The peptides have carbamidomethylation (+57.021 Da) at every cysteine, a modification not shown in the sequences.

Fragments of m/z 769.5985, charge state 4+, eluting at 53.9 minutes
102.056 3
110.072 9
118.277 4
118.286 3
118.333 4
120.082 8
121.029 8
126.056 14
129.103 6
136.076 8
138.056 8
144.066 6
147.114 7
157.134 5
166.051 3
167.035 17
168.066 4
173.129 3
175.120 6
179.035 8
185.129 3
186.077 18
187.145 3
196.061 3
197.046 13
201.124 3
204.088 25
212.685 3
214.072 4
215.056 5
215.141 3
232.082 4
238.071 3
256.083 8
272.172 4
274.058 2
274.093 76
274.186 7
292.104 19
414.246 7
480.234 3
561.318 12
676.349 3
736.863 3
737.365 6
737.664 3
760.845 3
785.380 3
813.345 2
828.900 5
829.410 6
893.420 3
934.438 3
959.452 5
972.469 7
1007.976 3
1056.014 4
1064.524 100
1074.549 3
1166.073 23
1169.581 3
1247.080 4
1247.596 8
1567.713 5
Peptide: LAGTESPVREEPGEDFPAAR + O-linked sugar of composition HexNAc1Hex1NeuAc2 (+947.323 Da) (site open)
Confidence: fairly confident
Lower-ranked matches: nothing close
Interpreted peaks: 175.120 (y1), 414.246 (y4), 561.318 (y5), 676.349 (y6), 959.452 (y9), 480.234 (y9++), 736.863 (y13++), 785.380 (y14++), 828.900 (y15++), 893.420 (y16++), 972.469 (y18++), 1007.976 (y19++), 185.129 (b2), 1169.581 (b11), 1567.713 (b15), 157.134 (a2), 138.056 (oxonium HexNAc fragment), 144.066 (oxonium HexNAc fragment), 168.066 (oxonium HexNAc-2H2O), 186.077 (oxonium HexNAc-H2O), 204.088 (oxonium HexNAc), 274.093 (oxonium NeuAc-H2O), 292.104 (oxonium NeuAc), 1064.524 (Y0++), 1166.073 (Y1++), 102.056 (imm(E)), 120.082 (imm(F)), 737.365 (y13++ M+1)

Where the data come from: The sample originates from Homo sapiens. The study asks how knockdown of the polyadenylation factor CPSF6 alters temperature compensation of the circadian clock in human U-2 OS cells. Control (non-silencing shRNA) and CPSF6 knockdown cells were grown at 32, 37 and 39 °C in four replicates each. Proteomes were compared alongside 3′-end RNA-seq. The sample: strain: U-2 OS; material: cells. Protein cleavage by trypsin. Measured on Q Exactive HF (HCD).